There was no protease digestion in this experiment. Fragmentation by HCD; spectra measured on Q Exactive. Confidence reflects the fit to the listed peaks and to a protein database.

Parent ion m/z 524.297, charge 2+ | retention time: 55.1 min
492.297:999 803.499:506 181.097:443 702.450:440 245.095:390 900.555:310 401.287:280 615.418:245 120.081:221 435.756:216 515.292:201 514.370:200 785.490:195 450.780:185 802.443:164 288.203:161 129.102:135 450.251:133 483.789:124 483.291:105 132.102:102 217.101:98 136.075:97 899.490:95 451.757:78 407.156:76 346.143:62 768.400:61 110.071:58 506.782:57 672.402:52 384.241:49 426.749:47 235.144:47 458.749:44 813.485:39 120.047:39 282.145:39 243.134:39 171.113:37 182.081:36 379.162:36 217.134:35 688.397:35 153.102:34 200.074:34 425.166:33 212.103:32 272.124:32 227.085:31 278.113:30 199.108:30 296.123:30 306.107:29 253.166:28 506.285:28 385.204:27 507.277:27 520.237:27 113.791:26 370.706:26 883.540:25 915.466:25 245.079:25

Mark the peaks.
ion	m/z
a1	120.047
y1	132.102
internal PT-CO	171.113
b2-CH4SO	181.097
internal PT	199.108
a2	217.101
b2-H2O	227.085
b2	245.095
b3-CH4SO	282.145
y2	288.203
b3	346.143
y3	401.287
y8++	450.780
b8++	458.749
prec-CH4SO++	492.297
y4	514.370
prec-H2O++	515.292
y5	615.418
y6	702.450
y7-H2O	785.490
y7	803.499
y8	900.555

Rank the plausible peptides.
M[Oxidation]PTSTILRL (prob. 0.99)
Likely interfering peptide: FPNIRSAEL, charge 2, m/z 523.78; its peaks: y6 688.397, y7 802.443, y8 899.490, b8 915.466